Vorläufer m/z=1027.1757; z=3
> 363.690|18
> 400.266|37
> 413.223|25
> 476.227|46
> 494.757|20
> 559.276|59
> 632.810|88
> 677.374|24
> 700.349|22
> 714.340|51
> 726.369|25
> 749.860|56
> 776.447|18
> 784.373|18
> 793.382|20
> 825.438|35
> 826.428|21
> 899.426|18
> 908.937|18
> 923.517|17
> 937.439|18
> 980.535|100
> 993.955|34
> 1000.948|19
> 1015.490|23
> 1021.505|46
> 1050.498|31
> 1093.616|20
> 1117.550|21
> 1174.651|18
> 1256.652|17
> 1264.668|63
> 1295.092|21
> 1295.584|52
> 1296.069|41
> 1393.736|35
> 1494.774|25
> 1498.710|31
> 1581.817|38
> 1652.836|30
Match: RFGDIHVYEFYASTEGNIGFVNYPRK (99%)
Modifications: none; Cleavages seen: 17 of 25; Source protein: Long-chain fatty acid transport protein 2 (Slc27a2, O35488); Protein positions: 352-377; Taxon: Mus musculus; Observed mass: 3078.505 Da
Fragment matches: 363.69 is b6 2+; 400.27 is y3; 413.22 is b7 2+; 476.23 is b4; 494.76 is b8 2+; 559.28 is b9 2+; 632.81 is b10 2+; 677.37 is y5; 714.34 is b11 2+; 726.37 is b6; 749.86 is b12 2+; 776.45 is y6; 784.37 is b13-H2O 2+; 793.38 is b13 2+; 825.44 is b7; 899.43 is b15-H2O 2+; 923.52 is y7; 980.54 is y8; 993.96 is b17 2+; 1021.51 is parent-NH3 3+; 1050.50 is b18 2+; 1093.62 is y9; 1117.55 is b9; 1264.67 is y11; 1393.74 is y12; 1494.77 is y13; 1498.71 is b12; 1581.82 is y14; 1652.84 is y15

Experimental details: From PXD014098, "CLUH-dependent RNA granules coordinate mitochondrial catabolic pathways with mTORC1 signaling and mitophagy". The sample originates from Mus musculus. Sample conditions: material: primary hepatocytes; genotype: liver-specific Cluh knockout. The proteins were cleaved with trypsin. Measured on Q Exactive (HCD).